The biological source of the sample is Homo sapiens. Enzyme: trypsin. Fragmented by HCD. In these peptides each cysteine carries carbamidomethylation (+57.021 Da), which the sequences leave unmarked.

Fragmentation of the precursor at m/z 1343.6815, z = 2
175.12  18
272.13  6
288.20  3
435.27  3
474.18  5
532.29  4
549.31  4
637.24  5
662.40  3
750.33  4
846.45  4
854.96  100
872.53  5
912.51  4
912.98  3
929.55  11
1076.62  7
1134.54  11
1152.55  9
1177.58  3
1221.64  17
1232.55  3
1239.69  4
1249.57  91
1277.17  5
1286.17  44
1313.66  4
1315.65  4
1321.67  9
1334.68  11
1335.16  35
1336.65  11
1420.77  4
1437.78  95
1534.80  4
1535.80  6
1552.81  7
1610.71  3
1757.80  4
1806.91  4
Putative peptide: DETGAYLIDRDPTYFGPILNFLR - confident, 99%
Theoretical neutral mass: 2685.3439 Da
Mass error: +1.7 ppm
From protein: BTB/POZ domain-containing protein KCTD17 (KCTD17, Q8N5Z5)
Protein positions: 64-86
Protein's organism: Homo sapiens
Precursor neutral mass: 2685.348 Da
Residues whose order the peaks leave open: T3-A5, I8-D9, P12-T13, P17-I18
Marked peaks: 175.12 y1 | 288.20 y2 | 435.27 y3 | 549.31 y4 | 662.40 y5 | 872.53 y7 | 929.55 y8 | 1076.62 y9 | 1239.69 y10 | 1437.78 y12 | 1552.81 y13 | 854.96 y14++ | 1221.64 y21++ | 1286.17 y22++ | 474.18 b5 | 637.24 b6 | 750.33 b7 | 1134.54 b10 | 1249.57 b11 | 1757.80 b15 | 532.29 y4-NH3 | 1534.80 y13-H2O | 846.45 y14-NH3++ | 1806.91 y15-NH3 | 1232.55 b11-NH3 | 1335.16 precursor-NH3++ | 272.13 internal DR | 1535.80 y13-H2O 13C